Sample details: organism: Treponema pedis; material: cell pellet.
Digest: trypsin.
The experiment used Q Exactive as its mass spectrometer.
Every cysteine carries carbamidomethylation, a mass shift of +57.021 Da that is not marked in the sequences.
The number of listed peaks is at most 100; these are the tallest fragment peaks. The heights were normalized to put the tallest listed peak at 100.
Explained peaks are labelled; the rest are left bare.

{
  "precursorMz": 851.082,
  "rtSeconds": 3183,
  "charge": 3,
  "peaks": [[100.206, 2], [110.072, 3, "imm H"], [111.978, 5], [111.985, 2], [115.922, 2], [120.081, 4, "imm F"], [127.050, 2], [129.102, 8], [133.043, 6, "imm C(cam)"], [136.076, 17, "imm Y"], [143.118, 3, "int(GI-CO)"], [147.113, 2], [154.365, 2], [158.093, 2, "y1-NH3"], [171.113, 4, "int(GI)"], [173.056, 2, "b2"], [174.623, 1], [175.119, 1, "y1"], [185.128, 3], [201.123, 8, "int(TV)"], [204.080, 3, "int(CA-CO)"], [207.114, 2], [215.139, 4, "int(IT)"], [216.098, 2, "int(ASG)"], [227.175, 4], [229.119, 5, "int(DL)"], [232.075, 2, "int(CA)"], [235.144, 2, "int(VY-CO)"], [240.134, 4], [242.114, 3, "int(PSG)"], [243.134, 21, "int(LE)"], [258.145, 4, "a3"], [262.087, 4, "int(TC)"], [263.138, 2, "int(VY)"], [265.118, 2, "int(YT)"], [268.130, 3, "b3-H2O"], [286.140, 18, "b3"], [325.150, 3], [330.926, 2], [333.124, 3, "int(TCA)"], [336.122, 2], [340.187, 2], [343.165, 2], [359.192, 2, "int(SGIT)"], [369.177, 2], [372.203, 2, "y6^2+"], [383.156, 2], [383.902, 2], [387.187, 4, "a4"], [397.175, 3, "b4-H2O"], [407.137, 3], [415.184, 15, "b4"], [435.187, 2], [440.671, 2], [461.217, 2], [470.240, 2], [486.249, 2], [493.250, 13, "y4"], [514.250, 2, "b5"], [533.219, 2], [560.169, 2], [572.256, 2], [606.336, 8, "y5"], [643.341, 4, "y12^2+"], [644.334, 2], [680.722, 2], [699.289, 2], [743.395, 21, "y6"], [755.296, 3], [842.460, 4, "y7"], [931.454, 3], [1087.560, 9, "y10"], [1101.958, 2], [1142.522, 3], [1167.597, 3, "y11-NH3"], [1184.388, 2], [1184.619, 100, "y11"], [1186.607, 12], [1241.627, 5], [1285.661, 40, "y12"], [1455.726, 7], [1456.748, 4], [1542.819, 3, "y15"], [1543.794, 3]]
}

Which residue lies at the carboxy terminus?
Arginine, R.

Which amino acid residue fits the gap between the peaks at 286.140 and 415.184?
Measured gap 129.044 versus residue mass 129.043: a match to glutamate (E).

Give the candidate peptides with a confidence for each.
1) GDLEVYTCASGITPSGTVHIGNFR | 0.99

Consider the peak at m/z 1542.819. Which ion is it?
Peak at m/z 1542.819, assigned y15: the last 15 residues (SGITPSGTVHIGNFR), charge 1+.